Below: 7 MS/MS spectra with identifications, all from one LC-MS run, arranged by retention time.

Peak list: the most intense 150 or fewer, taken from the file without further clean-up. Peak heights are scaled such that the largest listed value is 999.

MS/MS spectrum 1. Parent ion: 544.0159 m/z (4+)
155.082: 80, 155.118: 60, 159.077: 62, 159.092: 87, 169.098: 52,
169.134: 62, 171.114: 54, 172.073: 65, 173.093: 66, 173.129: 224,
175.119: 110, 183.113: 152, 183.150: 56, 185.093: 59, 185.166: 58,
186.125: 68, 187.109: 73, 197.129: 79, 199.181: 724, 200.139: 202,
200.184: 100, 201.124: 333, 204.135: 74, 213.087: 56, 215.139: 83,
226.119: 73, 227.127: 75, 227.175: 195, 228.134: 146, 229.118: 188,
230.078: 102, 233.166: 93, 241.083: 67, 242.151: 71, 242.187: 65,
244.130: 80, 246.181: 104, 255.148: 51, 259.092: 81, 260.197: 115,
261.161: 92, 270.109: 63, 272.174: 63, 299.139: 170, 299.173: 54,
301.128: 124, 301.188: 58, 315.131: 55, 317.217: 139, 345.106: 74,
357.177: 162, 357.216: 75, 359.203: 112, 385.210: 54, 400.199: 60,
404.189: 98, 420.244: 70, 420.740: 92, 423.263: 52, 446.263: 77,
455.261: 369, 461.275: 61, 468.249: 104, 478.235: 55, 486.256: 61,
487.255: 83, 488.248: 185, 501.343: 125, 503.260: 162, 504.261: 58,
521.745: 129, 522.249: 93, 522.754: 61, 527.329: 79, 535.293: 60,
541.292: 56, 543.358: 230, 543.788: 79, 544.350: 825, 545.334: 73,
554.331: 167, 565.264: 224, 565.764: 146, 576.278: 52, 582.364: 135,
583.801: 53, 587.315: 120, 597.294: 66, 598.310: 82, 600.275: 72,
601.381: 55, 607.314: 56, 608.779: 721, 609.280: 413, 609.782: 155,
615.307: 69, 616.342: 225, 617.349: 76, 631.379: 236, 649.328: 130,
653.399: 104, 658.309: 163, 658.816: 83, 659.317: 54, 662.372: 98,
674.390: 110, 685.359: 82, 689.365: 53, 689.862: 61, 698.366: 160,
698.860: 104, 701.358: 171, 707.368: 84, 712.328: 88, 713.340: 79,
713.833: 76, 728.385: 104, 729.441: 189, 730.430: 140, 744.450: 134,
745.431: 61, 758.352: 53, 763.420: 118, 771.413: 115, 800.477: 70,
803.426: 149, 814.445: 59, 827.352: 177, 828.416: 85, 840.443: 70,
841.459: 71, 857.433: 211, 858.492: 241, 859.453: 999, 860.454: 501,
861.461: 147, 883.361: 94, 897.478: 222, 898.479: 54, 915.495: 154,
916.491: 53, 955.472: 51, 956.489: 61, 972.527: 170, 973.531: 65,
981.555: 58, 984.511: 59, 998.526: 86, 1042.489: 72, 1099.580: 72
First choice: IKDLEEEVSSSKDC[Carbamidomethyl]EYIK picked at isotope +1
Posterior probability: 99%
Matched intensity: 18%; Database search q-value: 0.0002; Protein's organism: Nematostella vectensis
Annotation:
242.187: b2
260.197: y2
357.216: b3
423.263: y3
478.235: y7++
521.745: y8++
522.249: y8++ isotope
522.754: y8++ 2nd isotope
565.264: y9++
565.764: y9++ isotope
600.275: y10-NH3++
608.779: y10++
609.280: y10++ isotope
609.782: y10++ 2nd isotope
658.309: y11++
658.816: y11++ isotope
659.317: y11++ 2nd isotope
712.328: y5
713.833: y12-H2O++
728.385: b6
827.352: y6
857.433: b7
955.472: y7
956.489: b8
1042.489: y8

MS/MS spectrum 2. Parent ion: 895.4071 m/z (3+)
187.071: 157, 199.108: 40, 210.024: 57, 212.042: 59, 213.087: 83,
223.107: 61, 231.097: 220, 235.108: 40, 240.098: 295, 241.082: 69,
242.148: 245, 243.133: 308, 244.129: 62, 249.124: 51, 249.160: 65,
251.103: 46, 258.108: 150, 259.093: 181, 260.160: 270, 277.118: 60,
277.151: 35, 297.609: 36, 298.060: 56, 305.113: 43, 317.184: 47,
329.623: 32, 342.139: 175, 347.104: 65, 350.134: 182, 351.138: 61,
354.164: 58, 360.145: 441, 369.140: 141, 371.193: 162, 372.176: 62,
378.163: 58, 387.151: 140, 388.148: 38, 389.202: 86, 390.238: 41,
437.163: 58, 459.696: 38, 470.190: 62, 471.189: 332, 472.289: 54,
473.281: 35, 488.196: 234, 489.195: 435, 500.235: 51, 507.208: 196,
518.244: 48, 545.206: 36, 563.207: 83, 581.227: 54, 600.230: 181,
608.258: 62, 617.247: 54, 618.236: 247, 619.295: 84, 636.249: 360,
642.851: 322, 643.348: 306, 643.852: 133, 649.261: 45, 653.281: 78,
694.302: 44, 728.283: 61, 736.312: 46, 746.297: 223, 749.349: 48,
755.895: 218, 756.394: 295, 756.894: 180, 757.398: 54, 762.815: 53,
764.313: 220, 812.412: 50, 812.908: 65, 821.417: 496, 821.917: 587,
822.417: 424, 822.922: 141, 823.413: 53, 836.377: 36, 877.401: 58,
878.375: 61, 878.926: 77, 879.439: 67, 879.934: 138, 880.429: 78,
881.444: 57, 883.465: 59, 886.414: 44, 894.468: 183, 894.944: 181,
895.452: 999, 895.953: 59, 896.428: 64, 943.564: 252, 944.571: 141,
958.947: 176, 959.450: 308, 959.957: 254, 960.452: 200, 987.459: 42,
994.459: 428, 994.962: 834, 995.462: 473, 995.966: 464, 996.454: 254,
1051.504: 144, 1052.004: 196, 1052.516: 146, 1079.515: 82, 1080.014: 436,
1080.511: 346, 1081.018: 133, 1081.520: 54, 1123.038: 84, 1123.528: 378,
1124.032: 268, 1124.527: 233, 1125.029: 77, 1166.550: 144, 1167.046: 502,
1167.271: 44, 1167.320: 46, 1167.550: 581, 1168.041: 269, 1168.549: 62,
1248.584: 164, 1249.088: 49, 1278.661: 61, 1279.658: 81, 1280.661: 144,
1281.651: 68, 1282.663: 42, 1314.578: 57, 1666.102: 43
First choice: DAYSSGIAC[Carbamidomethyl]DMPEPEDKEELIRR picked at isotope +3
Posterior probability: 90%
Matched intensity: 46%; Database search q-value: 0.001; Protein's organism: Nematostella vectensis
Annotation:
187.071: b2
242.148: internal GIA
347.104: internal AC[Carbamidomethyl]D
350.134: b3
351.138: b3 isotope
354.164: internal EEL-H2O
372.176: internal EEL
437.163: b4
472.289: y7++
563.207: b6-H2O
581.227: b6
642.851: y10++
643.348: y10++ isotope
643.852: y10++ 2nd isotope
694.302: b7
755.895: y12++
756.394: y12++ isotope
756.894: y12++ 2nd isotope
757.398: y12++ 3rd isotope
812.412: y13-H2O++
812.908: y13-NH3++
821.417: y13++
821.917: y13++ isotope
822.417: y13++ 2nd isotope
822.922: y13++ 3rd isotope
878.926: y14++
943.564: y7
944.571: y7 isotope
958.947: y15++
959.450: y15++ isotope
959.957: y15++ 2nd isotope
960.452: y15++ 3rd isotope
994.459: y16++
994.962: y16++ isotope
995.462: y16++ 2nd isotope
995.966: y16++ 3rd isotope
1079.515: y18++
1080.014: y18++ isotope
1080.511: y18++ 2nd isotope
1081.018: y18++ 3rd isotope
1123.038: y19++
1166.550: y20++
1167.046: y20++ isotope
1167.550: y20++ 2nd isotope

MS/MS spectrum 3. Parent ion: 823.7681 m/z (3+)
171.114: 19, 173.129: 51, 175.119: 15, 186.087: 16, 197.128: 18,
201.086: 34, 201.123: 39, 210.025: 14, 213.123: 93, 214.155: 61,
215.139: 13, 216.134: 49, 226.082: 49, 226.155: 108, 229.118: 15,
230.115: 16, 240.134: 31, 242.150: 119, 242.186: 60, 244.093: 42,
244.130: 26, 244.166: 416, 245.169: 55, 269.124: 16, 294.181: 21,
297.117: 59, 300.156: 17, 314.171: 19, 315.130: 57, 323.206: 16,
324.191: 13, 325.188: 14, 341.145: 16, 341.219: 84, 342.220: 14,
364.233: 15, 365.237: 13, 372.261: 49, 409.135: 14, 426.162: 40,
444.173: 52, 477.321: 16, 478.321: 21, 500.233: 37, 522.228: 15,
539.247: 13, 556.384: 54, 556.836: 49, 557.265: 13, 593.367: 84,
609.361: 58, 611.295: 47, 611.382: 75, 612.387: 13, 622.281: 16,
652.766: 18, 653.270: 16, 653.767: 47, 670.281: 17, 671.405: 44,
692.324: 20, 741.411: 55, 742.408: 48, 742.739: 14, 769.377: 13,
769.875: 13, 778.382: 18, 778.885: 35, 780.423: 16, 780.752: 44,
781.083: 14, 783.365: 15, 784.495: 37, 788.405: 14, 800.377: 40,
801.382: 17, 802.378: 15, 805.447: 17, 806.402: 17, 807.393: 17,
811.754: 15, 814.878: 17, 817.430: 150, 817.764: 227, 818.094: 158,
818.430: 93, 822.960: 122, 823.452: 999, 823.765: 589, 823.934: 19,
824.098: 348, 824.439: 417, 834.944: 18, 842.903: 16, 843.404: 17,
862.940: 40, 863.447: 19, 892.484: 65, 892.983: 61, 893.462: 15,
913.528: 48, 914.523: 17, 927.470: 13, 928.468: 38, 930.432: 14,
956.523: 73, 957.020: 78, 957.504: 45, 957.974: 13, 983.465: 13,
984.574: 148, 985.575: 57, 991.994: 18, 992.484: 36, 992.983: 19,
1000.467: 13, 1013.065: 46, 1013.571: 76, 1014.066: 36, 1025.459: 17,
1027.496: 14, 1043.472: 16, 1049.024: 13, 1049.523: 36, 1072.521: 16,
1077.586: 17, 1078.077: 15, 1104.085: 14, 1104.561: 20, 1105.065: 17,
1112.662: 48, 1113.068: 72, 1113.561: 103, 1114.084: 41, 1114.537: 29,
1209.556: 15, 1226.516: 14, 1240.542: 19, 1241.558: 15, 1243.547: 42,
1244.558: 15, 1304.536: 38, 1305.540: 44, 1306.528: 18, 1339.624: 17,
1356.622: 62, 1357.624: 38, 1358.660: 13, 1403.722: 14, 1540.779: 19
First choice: ENAELKDENEALKAEIDALKPK picked at isotope +1
Posterior probability: 99%
Matched intensity: 46%; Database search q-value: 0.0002; Protein's organism: Nematostella vectensis
Annotation:
186.087: internal NA
201.086: internal AE
201.123: internal ID-CO
216.134: internal KD-CO
226.082: b2-H2O
226.155: y2-H2O
229.118: internal ID
242.186: internal LK
244.093: b2
244.130: internal KD
244.166: y2
245.169: y2 isotope
297.117: b3-H2O
300.156: internal IDA
314.171: internal AEL
315.130: b3
372.261: y3
426.162: b4-H2O
444.173: b4
522.228: b9++
539.247: b5-H2O
556.384: y5
556.836: y10++
557.265: b5
622.281: b11++
671.405: y6
742.408: y20+++
742.739: y20+++ isotope
769.377: b14-H2O++
769.875: b14-NH3++
778.382: b14++
778.885: b14++ isotope
780.423: y21+++
780.752: y21+++ isotope
781.083: y21+++ 2nd isotope
784.495: y7
800.377: b7
801.382: b7 isotope
802.378: b7 2nd isotope
817.430: precursor-H2O+++
817.764: precursor-H2O+++ isotope
818.094: precursor-H2O+++ 2nd isotope
818.430: precursor-H2O+++ 3rd isotope
842.903: b15++
843.404: b15++ isotope
892.484: y16++
892.983: y16++ isotope
913.528: y8
914.523: y8 isotope
956.523: y17++
957.020: y17++ isotope
983.465: b18-H2O++
984.574: y9
985.575: y9 isotope
992.484: b18++
992.983: b18++ isotope
1013.065: y18++
1013.571: y18++ isotope
1014.066: y18++ 2nd isotope
1025.459: b9-H2O
1043.472: b9
1049.024: b19++
1049.523: b19++ isotope
1077.586: y19++
1104.561: b20-NH3++
1105.065: b20-NH3++ isotope
1112.662: y10
1113.068: b20++
1113.561: b20++ isotope
1226.516: b11-NH3
1243.547: b11
1244.558: b11 isotope
1356.622: b12
1357.624: b12 isotope

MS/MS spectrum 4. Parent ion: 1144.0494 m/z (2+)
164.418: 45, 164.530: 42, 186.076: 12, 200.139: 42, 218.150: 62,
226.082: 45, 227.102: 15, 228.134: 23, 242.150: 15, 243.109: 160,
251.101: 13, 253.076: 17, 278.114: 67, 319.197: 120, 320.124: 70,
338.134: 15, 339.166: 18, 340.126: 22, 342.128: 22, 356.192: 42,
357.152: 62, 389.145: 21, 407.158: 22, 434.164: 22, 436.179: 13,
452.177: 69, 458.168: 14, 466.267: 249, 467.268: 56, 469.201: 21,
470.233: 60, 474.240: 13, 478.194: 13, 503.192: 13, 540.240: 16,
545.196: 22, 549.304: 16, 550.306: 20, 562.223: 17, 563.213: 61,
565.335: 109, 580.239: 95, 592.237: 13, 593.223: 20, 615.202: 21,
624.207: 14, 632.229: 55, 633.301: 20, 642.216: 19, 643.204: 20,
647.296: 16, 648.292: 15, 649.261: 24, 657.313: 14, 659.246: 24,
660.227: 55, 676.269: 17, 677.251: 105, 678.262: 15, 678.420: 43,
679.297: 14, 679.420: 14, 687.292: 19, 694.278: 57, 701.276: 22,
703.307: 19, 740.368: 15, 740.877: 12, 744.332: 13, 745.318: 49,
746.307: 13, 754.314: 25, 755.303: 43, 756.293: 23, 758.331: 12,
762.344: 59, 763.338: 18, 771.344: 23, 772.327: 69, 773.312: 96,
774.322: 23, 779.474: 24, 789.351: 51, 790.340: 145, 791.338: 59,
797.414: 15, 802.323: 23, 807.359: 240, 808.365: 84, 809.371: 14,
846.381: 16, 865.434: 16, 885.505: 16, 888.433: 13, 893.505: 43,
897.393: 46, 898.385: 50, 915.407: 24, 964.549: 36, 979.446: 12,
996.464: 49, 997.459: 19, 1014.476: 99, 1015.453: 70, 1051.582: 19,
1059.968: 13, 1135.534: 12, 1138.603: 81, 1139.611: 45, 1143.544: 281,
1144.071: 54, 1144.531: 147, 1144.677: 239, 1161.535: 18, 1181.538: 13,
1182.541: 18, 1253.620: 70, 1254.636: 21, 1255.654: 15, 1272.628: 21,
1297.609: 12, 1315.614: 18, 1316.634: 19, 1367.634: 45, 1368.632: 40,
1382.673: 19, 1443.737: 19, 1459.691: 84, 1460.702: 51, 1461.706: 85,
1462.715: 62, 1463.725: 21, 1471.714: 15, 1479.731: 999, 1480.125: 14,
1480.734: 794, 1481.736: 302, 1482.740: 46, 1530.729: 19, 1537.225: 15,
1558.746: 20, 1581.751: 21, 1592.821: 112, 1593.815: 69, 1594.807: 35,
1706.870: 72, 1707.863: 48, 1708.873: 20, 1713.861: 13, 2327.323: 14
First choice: SSYNQNLPEDSSANTLVFTAK picked at isotope +1
Posterior probability: 99%
Matched intensity: 68%; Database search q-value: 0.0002
Annotation:
200.139: y2-H2O
218.150: y2
227.102: internal PE
228.134: internal NL
243.109: internal NQ
251.101: internal SY
278.114: internal YN
319.197: y3
320.124: b3-H2O
338.134: b3
342.128: internal PED
356.192: internal QNL
357.152: internal NQN
434.164: b4-H2O
452.177: b4
466.267: y4
467.268: y4 isotope
470.233: internal NQNL
562.223: b5-H2O
563.213: b5-NH3
565.335: y5
580.239: b5
676.269: b6-H2O
677.251: b6-NH3
678.420: y6
679.420: y6 isotope
694.278: b6
740.368: y14++
779.474: y7
789.351: b7-H2O
790.340: b7-NH3
791.338: b7-NH3 isotope
807.359: b7
808.365: b7 isotope
809.371: b7 2nd isotope
893.505: y8
964.549: y9
1015.453: b9-H2O
1051.582: y10
1138.603: y11
1139.611: y11 isotope
1143.544: precursor++
1253.620: y12
1382.673: y13
1461.706: y14-H2O
1462.715: y14-H2O isotope
1463.725: y14-H2O 2nd isotope
1479.731: y14
1480.734: y14 isotope
1481.736: y14 2nd isotope
1482.740: y14 3rd isotope
1592.821: y15
1593.815: y15 isotope
1594.807: y15 2nd isotope
1706.870: y16
1707.863: y16 isotope
1708.873: y16 2nd isotope

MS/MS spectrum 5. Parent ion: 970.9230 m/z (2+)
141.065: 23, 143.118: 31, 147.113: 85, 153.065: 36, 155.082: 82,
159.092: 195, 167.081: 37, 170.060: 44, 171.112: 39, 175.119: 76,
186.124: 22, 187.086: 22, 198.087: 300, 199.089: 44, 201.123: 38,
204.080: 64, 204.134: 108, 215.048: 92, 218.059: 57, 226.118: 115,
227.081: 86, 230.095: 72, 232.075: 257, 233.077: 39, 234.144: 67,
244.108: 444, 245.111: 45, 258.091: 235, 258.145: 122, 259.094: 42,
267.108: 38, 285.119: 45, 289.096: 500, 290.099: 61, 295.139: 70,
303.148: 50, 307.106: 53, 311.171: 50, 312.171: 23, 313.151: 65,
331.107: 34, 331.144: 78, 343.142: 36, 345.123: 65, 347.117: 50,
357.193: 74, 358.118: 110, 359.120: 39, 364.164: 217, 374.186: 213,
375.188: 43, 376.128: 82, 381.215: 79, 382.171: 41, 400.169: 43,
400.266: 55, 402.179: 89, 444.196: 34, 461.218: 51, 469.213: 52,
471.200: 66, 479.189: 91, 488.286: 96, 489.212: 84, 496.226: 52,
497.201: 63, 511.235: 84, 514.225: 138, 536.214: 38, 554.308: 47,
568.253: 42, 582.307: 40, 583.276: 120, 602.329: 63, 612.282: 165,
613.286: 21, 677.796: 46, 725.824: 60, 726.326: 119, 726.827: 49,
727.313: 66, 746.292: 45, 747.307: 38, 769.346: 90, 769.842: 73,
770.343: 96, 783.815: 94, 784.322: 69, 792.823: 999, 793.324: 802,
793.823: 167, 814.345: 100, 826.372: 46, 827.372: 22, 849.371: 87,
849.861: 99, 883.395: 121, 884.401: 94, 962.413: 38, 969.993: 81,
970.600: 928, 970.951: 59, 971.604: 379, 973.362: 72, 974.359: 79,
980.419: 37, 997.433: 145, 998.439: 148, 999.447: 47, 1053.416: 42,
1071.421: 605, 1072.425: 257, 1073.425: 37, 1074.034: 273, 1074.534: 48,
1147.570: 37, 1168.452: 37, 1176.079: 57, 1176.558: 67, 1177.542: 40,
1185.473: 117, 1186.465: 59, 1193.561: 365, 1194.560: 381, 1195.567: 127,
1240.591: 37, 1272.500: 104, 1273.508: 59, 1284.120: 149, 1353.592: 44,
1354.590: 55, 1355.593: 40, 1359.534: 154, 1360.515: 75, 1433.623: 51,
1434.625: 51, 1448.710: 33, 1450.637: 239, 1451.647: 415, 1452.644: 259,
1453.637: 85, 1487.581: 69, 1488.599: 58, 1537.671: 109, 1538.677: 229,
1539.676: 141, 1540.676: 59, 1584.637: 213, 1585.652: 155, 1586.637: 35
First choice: AC[Carbamidomethyl]GISPC[Carbamidomethyl]PVNGGWSDFSK picked at isotope +2
Posterior probability: 85%
Matched intensity: 36%; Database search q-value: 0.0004; Protein's organism: Nematostella vectensis
Annotation:
147.113: y1
159.092: W immonium
204.080: a2
232.075: b2
233.077: b2 isotope
234.144: y2
258.145: internal GIS
289.096: b3
290.099: b3 isotope
311.171: internal PVN
312.171: internal PVN isotope
331.144: internal C[Carbamidomethyl]GI
345.123: internal SPC[Carbamidomethyl]
374.186: a4
375.188: a4 isotope
381.215: y3
402.179: b4
461.218: a5
471.200: b5-H2O
489.212: b5
536.214: internal WSDF
568.253: b6-H2O
583.276: y5
725.824: y13++
726.326: y13++ isotope
726.827: y13++ 2nd isotope
746.292: b7
769.346: y6
770.343: y6 isotope
826.372: y7
827.372: y7 isotope
883.395: y8
884.401: y8 isotope
980.419: y9-NH3
997.433: y9
998.439: y9 isotope
999.447: y9 2nd isotope
1193.561: y11
1194.560: y11 isotope
1195.567: y11 2nd isotope
1353.592: y12
1354.590: y12 isotope
1355.593: y12 2nd isotope
1433.623: y13-NH3
1434.625: y13-NH3 isotope
1450.637: y13
1451.647: y13 isotope
1452.644: y13 2nd isotope
1453.637: y13 3rd isotope
1537.671: y14
1538.677: y14 isotope
1539.676: y14 2nd isotope
1540.676: y14 3rd isotope

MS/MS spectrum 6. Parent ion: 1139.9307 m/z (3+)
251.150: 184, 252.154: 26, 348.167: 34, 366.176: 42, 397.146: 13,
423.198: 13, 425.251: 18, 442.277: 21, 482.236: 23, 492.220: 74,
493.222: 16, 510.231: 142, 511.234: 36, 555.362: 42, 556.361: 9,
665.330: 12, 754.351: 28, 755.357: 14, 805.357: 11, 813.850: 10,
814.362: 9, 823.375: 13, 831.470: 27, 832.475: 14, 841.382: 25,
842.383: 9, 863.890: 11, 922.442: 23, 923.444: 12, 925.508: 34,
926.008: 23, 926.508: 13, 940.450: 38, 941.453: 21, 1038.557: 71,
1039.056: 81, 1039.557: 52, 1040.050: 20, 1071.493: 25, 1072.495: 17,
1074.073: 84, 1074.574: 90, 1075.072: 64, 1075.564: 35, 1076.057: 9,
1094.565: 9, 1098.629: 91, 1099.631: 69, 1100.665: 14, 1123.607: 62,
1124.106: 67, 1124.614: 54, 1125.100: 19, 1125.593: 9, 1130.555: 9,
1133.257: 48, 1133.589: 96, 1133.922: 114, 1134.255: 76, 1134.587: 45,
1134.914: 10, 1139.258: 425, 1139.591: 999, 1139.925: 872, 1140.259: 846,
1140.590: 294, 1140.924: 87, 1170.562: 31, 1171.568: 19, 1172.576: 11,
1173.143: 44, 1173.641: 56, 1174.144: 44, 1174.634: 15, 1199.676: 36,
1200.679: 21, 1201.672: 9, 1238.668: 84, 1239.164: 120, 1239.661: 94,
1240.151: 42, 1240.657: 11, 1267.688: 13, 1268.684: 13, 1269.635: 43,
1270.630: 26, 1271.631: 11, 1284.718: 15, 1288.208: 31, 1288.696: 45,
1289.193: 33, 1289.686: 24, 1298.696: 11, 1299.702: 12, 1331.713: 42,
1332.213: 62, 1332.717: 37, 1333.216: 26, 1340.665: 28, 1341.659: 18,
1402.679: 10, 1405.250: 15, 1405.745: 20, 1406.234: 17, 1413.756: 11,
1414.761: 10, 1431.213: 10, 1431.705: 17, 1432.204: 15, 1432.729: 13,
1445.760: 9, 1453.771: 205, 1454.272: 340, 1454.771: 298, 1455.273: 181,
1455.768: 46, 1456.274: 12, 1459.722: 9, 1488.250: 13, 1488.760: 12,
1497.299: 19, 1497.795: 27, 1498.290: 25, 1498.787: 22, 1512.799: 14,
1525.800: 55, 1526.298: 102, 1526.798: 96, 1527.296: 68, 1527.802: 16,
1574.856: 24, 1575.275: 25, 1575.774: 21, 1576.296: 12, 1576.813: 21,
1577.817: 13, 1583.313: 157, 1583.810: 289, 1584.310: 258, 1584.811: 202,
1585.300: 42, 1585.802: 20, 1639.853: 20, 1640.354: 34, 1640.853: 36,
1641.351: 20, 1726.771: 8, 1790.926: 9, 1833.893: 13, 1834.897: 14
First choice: HIDGSPFSVMVVAPEANAIGRPC[Carbamidomethyl]GVGLEIPGLR picked at isotope +2
Posterior probability: 99%
Matched intensity: 85%; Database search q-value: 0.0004; Protein's organism: Nematostella vectensis
Annotation:
251.150: b2
252.154: b2 isotope
348.167: b3-H2O
366.176: b3
423.198: b4
425.251: y4-NH3
442.277: y4
482.236: a5
492.220: b5-H2O
493.222: b5-H2O isotope
510.231: b5
511.234: b5 isotope
555.362: y5
556.361: y5 isotope
754.351: b7
755.357: b7 isotope
823.375: b8-H2O
841.382: b8
842.383: b8 isotope
922.442: b9-H2O
923.444: b9-H2O isotope
925.508: y18++
926.008: y18++ isotope
926.508: y18++ 2nd isotope
940.450: b9
941.453: b9 isotope
1038.557: y20++
1039.056: y20++ isotope
1039.557: y20++ 2nd isotope
1040.050: y20++ 3rd isotope
1071.493: b10
1072.495: b10 isotope
1074.073: y21++
1074.574: y21++ isotope
1075.072: y21++ 2nd isotope
1075.564: y21++ 3rd isotope
1123.607: y22++
1124.106: y22++ isotope
1124.614: y22++ 2nd isotope
1133.257: precursor-H2O+++
1133.589: precursor-H2O+++ isotope
1133.922: precursor-H2O+++ 2nd isotope
1134.255: precursor-H2O+++ 3rd isotope
1139.258: precursor+++
1139.591: precursor+++ isotope
1139.925: precursor+++ 2nd isotope
1140.259: precursor+++ 3rd isotope
1170.562: b11
1171.568: b11 isotope
1172.576: b11 2nd isotope
1173.143: y23++
1173.641: y23++ isotope
1174.144: y23++ 2nd isotope
1238.668: y24++
1239.164: y24++ isotope
1239.661: y24++ 2nd isotope
1267.688: y12
1268.684: y12 isotope
1269.635: b12
1270.630: b12 isotope
1271.631: b12 2nd isotope
1288.208: y25++
1331.713: y26++
1332.213: y26++ isotope
1332.717: y26++ 2nd isotope
1333.216: y26++ 3rd isotope
1340.665: b13
1341.659: b13 isotope
1405.250: y27++
1405.745: y27++ isotope
1431.213: b28++
1431.705: b28++ isotope
1432.204: b28++ 2nd isotope
1453.771: y28++
1454.272: y28++ isotope
1454.771: y28++ 2nd isotope
1455.273: y28++ 3rd isotope
1497.299: y29++
1497.795: y29++ isotope
1498.290: y29++ 2nd isotope
1498.787: y29++ 3rd isotope
1525.800: y30++
1526.298: y30++ isotope
1526.798: y30++ 2nd isotope
1527.296: y30++ 3rd isotope
1583.313: y31++
1583.810: y31++ isotope
1584.310: y31++ 2nd isotope
1584.811: y31++ 3rd isotope
1639.853: y32++
1640.354: y32++ isotope
1640.853: y32++ 2nd isotope
1641.351: y32++ 3rd isotope

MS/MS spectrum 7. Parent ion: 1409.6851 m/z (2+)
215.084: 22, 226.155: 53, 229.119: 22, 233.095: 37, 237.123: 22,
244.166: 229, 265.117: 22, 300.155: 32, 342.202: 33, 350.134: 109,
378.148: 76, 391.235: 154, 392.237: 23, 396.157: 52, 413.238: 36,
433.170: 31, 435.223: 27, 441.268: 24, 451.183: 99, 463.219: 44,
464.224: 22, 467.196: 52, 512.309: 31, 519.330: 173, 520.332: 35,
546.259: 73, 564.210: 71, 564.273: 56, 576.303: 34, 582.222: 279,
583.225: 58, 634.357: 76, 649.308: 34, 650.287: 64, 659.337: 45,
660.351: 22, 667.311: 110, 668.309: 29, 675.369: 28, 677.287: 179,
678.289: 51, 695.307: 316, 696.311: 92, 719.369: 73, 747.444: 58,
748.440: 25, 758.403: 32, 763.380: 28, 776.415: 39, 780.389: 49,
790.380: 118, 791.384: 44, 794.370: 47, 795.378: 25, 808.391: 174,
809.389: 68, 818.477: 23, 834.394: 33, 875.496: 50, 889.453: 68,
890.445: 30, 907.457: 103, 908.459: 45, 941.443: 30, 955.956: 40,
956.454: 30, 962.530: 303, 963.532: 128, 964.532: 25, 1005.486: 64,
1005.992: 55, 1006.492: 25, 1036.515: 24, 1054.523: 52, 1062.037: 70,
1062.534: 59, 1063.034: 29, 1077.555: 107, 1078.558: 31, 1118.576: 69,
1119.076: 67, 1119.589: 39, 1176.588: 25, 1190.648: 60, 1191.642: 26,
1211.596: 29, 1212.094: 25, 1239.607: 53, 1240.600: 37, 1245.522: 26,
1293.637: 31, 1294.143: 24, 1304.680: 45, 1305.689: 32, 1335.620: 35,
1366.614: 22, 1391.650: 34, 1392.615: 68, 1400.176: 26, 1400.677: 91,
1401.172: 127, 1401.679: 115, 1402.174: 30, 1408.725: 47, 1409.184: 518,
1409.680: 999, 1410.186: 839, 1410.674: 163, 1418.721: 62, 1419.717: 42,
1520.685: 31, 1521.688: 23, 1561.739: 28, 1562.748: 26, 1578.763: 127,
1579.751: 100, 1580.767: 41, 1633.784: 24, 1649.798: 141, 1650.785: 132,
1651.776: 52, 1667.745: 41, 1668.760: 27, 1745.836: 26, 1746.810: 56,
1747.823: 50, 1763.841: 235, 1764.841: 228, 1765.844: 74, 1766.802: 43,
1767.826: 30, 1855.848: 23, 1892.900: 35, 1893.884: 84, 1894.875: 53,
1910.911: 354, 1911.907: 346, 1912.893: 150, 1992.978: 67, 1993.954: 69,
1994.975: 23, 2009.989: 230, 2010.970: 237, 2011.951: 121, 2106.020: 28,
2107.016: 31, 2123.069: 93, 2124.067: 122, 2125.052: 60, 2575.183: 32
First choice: MTYADIIVFNAC[Carbamidomethyl]NNLDSGALDKFPK picked at isotope +1
Posterior probability: 99%
Matched intensity: 80%; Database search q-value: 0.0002; Protein's organism: Nematostella vectensis
Annotation:
215.084: b2-H2O
226.155: y2-H2O
229.119: internal DI
233.095: b2
237.123: internal TY-CO
244.166: y2
265.117: internal TY
300.155: internal ADI
342.202: internal DII
350.134: internal YAD
378.148: b3-H2O
391.235: y3
392.237: y3 isotope
396.157: b3
413.238: internal ADII
441.268: internal DIIV
451.183: internal TYAD
463.219: internal YADI
464.224: internal YADI isotope
467.196: b4
519.330: y4
520.332: y4 isotope
564.210: b5-H2O
582.222: b5
583.225: b5 isotope
634.357: y5
667.311: a6
668.309: a6 isotope
677.287: b6-H2O
678.289: b6-H2O isotope
695.307: b6
696.311: b6 isotope
747.444: y6
748.440: y6 isotope
790.380: b7-H2O
791.384: b7-H2O isotope
808.391: b7
809.389: b7 isotope
818.477: y7
875.496: y8
889.453: b8-H2O
907.457: b8
908.459: b8 isotope
955.956: y17++
956.454: y17++ isotope
962.530: y9
963.532: y9 isotope
964.532: y9 2nd isotope
1005.486: y18++
1005.992: y18++ isotope
1006.492: y18++ 2nd isotope
1036.515: b9-H2O
1054.523: b9
1062.037: y19++
1062.534: y19++ isotope
1063.034: y19++ 2nd isotope
1077.555: y10
1078.558: y10 isotope
1118.576: y20++
1119.076: y20++ isotope
1190.648: y11
1191.642: y11 isotope
1211.596: y22++
1212.094: y22++ isotope
1239.607: b11
1240.600: b11 isotope
1304.680: y12
1305.689: y12 isotope
1400.176: precursor-H2O++
1400.677: precursor-NH3++
1401.172: precursor-NH3++ isotope
1401.679: precursor-NH3++ 2nd isotope
1402.174: precursor-NH3++ 3rd isotope
1409.184: precursor++
1409.680: precursor++ isotope
1410.186: precursor++ 2nd isotope
1418.721: y13
1419.717: y13 isotope
1561.739: y14-NH3
1562.748: y14-NH3 isotope
1578.763: y14
1649.798: y15
1745.836: y16-H2O
1746.810: y16-NH3
1747.823: y16-NH3 isotope
1763.841: y16
1764.841: y16 isotope
1765.844: y16 2nd isotope
1855.848: b16
1892.900: y17-H2O
1893.884: y17-NH3
1894.875: y17-NH3 isotope
1910.911: y17
1911.907: y17 isotope
1992.978: y18-NH3
2009.989: y18
2106.020: y19-NH3
2107.016: y19-NH3 isotope
2123.069: y19
2124.067: y19 isotope

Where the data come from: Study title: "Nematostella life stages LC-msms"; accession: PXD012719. Sample from Nematostella vectensis. Protein digestion was performed with trypsin. For these measurements the instrument was Q Exactive and fragmentation was done by HCD.